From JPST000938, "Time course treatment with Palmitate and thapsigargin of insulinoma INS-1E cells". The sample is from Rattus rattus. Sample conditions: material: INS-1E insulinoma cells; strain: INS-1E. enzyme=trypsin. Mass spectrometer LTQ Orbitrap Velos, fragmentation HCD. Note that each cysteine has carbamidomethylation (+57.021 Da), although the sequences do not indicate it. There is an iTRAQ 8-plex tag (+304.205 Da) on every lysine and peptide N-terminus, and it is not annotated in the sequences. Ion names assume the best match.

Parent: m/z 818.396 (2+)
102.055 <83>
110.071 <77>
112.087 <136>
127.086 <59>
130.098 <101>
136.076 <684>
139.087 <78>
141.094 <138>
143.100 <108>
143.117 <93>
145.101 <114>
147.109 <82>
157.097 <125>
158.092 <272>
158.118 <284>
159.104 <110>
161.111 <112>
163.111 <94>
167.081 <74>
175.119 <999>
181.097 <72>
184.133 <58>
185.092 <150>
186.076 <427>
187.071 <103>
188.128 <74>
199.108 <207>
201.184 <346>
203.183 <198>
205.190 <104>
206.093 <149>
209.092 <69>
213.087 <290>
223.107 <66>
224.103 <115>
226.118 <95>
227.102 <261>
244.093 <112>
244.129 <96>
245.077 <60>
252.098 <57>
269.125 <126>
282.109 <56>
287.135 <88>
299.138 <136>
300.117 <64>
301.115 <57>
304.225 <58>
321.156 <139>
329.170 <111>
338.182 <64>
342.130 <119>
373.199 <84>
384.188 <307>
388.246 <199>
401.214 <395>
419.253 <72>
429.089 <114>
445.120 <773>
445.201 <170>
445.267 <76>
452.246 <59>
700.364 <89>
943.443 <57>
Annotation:
* 175.119 = y1
* 401.214 = y3
* 384.188 = y3-NH3
* 158.092 = y1-NH3
* 112.087 = imm. R-NH3
* 299.138 = internal GPSG
* 244.093 = internal GGE
* 700.364 = y6
* 287.135 = y2-NH3
* 102.055 = imm. E
* 445.267 = b2-CH4SO
* 452.246 = b1
* 301.115 = internal GGEG
* 943.443 = y9
Ranking:
- M(ox)GPSGGEGIEPER (90%)
Modified residues: oxidation on M1
Molecular formula: C60[13C]7H110N19[15N]O25S
Calculated mass: 1634.7877 Da
Cleavages seen: 5 of 12
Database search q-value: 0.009
Protein match: LIM and SH3 domain protein 1 (Lasp1, Q99MZ8)
Residues: 131-143
Measured neutral mass: 1634.777 Da
Order taken from the database: G2-S4, G5-E7, G8-E10, P11-E12